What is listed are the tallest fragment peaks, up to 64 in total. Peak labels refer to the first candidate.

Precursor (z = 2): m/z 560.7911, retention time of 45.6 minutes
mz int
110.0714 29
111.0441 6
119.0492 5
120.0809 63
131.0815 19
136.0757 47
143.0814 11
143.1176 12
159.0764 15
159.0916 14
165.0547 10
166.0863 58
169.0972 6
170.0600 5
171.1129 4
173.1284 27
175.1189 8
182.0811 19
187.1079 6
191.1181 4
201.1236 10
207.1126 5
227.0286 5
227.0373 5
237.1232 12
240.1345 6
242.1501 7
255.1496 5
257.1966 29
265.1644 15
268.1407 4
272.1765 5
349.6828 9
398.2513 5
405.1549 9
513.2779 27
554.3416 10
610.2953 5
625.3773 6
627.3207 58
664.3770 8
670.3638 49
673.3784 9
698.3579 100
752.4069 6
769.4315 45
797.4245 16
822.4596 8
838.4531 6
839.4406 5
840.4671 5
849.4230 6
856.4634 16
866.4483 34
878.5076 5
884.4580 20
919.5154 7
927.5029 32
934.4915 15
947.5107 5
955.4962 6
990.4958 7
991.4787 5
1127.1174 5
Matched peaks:
120.0809 → imm(F)
131.0815 → SA-CO internal
143.1176 → AV-CO internal
159.0764 → SA internal
166.0863 → y1
169.0972 → VS-H2O internal
171.1129 → AV internal
187.1079 → VS internal
237.1232 → y2
242.1501 → QL internal
268.1407 → b2-NH3
349.6828 → b6 2+
398.2513 → b3
513.2779 → b4
610.2953 → b5-NH3
627.3207 → b5
670.3638 → a6
698.3579 → b6
769.4315 → a7
797.4245 → b7
856.4634 → a8
866.4483 → b8-H2O
884.4580 → b8
927.5029 → a9
955.4962 → b9
Putative IDs: {"RQLDNAVSAF": 0.99}
Modifications: none
Chemical formula: C48H77N15O16
Calculated mass: 1119.5673 Da
Error: +0.3 ppm
Intensity explained: 61%
Observed mass: 1119.568 Da
Residues the ladder does not order: R1-L3

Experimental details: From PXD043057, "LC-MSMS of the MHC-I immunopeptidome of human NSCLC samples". Sample from Homo sapiens. Recorded for this sample: material: lung tumor tissue; clinical group: non-small cell lung carcinoma; extract: MHC class I immunoprecipitation (W6/32), eluted peptides. No protease step here; the peptides were measured undigested. Which instrument? orbitrap.